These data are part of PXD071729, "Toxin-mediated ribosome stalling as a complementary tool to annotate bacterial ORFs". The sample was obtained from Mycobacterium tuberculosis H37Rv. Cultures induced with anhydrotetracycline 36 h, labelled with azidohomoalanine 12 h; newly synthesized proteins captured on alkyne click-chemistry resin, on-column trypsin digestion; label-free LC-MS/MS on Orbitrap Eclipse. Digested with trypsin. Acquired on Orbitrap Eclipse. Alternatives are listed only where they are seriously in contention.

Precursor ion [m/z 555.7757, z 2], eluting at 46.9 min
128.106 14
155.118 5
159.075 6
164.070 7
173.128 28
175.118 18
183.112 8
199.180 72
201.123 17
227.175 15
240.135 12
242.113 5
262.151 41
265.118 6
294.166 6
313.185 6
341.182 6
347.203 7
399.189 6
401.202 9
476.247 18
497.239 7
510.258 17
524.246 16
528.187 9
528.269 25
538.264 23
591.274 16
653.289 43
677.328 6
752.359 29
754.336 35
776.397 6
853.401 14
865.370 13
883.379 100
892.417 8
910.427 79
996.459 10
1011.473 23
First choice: VTGTVEFDSR, probability 99%
Precursor mass error: +1.4 ppm; Matched intensity: 45%; Bonds covered: 8 of 9; From protein: UDP-N-acetylmuramoyl-tripeptide--D-alanyl-D-alanine ligase (murF, P9WJL1); Location: 30-39; Species: Mycobacterium tuberculosis; Order taken from the database: F7-D8
Marked peaks:
128.106 14 n/a
155.118 5 n/a
159.075 6 int. TG
164.070 7 n/a
173.128 28 a2
175.118 18 y1
183.112 8 b2-18
199.180 72 n/a
201.123 17 b2
227.175 15 n/a
240.135 12 b3-18
242.113 5 n/a
262.151 41 y2
265.118 6 n/a
294.166 6 n/a
313.185 6 n/a
341.182 6 b4-18
347.203 7 n/a
399.189 6 n/a
401.202 9 n/a
476.247 18 n/a
497.239 7 y9-18^2+
510.258 17 n/a
524.246 16 y4
528.187 9 n/a
528.269 25 n/a
538.264 23 n/a
591.274 16 n/a
653.289 43 y5
677.328 6 n/a
752.359 29 y6
754.336 35 n/a
776.397 6 n/a
853.401 14 y7
865.370 13 n/a
883.379 100 n/a
892.417 8 y8-18
910.427 79 y8
996.459 10 n/a
1011.473 23 y9
Further peaks fit a co-eluting peptide: LIEYDETAR, charge 2, m/z 555.28; its peaks: 227.175 -> b2; 347.203 -> y3; 476.247 -> y4; 591.274 -> y5; 754.336 -> y6; 883.379 -> y7; 996.459 -> y8